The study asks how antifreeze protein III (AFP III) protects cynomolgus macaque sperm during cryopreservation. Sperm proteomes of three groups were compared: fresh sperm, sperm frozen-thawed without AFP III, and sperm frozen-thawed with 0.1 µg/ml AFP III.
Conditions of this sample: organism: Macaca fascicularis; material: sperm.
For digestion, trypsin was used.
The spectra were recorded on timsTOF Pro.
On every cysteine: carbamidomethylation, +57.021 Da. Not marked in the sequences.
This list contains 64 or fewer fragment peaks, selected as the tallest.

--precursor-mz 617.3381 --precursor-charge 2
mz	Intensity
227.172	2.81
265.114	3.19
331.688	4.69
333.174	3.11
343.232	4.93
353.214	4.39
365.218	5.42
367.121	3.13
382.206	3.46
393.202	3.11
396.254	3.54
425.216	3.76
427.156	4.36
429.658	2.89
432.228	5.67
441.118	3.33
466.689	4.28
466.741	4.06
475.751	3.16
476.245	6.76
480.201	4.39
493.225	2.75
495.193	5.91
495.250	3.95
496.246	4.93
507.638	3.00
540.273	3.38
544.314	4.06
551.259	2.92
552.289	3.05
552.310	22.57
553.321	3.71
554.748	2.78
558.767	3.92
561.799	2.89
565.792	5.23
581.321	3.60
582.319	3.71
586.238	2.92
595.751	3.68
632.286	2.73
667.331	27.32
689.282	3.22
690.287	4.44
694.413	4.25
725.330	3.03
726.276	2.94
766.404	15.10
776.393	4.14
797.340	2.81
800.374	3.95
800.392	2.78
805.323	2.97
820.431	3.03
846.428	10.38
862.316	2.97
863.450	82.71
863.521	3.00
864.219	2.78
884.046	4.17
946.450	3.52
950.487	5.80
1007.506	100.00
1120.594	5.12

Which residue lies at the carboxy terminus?
R = arginine.

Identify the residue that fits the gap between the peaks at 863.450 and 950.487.
It works out to 87.037, which fits serine (S) (residue mass 87.032).

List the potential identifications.
LIGSPVDLTYR
Probability correct: 99%
Other contenders: nothing close

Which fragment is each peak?
227.172 → b2
265.114 → internal TY
353.214 → b4-H2O
432.228 → y7^2
466.741 → y8-H2O^2
475.751 → y8^2
493.225 → internal DLTY
495.250 → y9-H2O^2
552.289 → y10-NH3^2
552.310 → y4
667.331 → y5
766.404 → y6
846.428 → y7-NH3
863.450 → y7
950.487 → y8
1007.506 → y9
1120.594 → y10

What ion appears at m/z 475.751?
mz=475.751; ion=y8^2; description=the last 8 residues (SPVDLTYR), charge 2+

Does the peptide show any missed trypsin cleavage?
The peptide contains none.

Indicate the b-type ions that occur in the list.
b2.

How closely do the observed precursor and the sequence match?
m/z (calc) = 617.3455; error = -12.0 ppm.